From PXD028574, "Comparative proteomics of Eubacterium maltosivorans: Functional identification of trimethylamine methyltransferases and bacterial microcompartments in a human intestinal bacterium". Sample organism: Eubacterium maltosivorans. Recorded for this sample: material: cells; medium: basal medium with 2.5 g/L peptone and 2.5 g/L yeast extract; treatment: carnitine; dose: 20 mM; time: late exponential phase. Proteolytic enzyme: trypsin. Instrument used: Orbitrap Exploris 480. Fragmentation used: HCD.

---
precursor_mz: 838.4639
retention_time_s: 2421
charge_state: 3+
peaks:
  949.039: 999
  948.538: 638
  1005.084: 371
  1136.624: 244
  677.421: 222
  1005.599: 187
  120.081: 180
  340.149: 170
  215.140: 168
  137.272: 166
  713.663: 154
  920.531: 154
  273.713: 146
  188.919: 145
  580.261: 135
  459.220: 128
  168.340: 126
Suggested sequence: ELDFIGGALEDPKRPFVAILGGAK
Reliability: about even, 60%
Alternatives: other, about even, 40%
What each peak is:
ion	m/z
F immonium	120.081
a2	215.140
b3-H2O	340.149
y13 2+	677.421
y19 2+	948.538
y19 2+ isotope	949.039
y20 2+	1005.084